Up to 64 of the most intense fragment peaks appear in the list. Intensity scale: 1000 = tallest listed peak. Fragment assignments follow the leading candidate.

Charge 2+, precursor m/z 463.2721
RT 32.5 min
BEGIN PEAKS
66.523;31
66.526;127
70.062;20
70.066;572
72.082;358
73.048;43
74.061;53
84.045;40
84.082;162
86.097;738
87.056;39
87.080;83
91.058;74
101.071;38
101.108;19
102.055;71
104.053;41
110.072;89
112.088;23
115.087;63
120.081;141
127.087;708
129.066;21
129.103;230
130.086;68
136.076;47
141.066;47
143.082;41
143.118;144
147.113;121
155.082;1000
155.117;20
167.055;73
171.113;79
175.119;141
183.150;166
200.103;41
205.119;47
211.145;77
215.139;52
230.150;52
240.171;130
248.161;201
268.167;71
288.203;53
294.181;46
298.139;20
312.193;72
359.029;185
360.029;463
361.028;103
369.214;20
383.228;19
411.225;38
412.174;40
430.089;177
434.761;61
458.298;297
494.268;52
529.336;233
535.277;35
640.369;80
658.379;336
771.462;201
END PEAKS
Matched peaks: 70.066: P immonium | 74.061: T immonium | 84.045: E-18 immonium | 84.082: K-17 immonium | 86.097: L/I immonium | 101.108: K immonium | 102.055: E immonium | 127.087: a2 | 129.103: y1-18 | 130.086: y1-17 | 147.113: y1 | 155.082: b2 | 183.150: internal PI-28 | 211.145: internal PI | 215.139: internal IT | 230.150: y2-18 | 240.171: a3 | 248.161: y2 | 268.167: b3 | 294.181: internal PIT-18 | 298.139: internal EAP | 312.193: internal PIT | 383.228: internal APIT | 411.225: internal PIEA | 434.761: y8^2 | 458.298: y4 | 529.336: y5 | 640.369: y6-18 | 658.379: y6 | 771.462: y7
Peptide call: GPIEAPITK
Confidence in the match: high
Alternatives: none close
Mods: none; Formula: C42H72N10O13; Calculated monoisotopic mass: 924.5280 Da; Precursor error: +1.7 ppm; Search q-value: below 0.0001; Neutral mass: 924.530 Da

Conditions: This sample is of Paracoccus denitrificans PD1222 origin. Sample conditions: strain: PD1222; material: cells; time: mid-exponential phase; extract: SDS lysate, tryptic peptides (SP3). Proteins were subjected to digestion with trypsin. Instrument | Q Exactive.